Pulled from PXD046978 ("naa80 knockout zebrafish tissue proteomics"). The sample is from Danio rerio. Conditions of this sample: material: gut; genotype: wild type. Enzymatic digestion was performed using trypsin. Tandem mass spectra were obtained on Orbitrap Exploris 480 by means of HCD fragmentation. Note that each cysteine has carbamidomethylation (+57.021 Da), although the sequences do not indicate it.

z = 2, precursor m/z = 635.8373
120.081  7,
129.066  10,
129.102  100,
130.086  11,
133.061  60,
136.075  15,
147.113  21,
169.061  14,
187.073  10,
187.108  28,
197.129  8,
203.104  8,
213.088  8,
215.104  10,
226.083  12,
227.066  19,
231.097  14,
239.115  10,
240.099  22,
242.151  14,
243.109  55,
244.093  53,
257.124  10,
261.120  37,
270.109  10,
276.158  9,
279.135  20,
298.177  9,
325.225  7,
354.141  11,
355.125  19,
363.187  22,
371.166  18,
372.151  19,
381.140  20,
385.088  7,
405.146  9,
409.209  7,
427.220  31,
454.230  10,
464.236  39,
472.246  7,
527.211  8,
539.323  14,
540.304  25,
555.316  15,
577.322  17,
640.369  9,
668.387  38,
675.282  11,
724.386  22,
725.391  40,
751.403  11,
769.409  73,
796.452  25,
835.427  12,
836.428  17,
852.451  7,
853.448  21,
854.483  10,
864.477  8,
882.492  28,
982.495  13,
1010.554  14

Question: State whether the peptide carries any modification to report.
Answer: No, nothing to report.

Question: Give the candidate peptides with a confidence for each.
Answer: DVKPVTEIQQN
P(correct): 99%

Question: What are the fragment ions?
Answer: 133.061 -> y1 | 187.108 -> a2 | 215.104 -> b2 | 243.109 -> y2-H2O | 244.093 -> y2-NH3 | 261.120 -> y2 | 298.177 -> PVT internal | 325.225 -> VKP internal | 371.166 -> y3-H2O | 372.151 -> y3-NH3 | 427.220 -> PVTE internal | 539.323 -> b5 | 540.304 -> PVTEI internal | 640.369 -> b6 | 751.403 -> b7-H2O | 769.409 -> b7 | 864.477 -> b8-H2O | 882.492 -> b8 | 1010.554 -> b9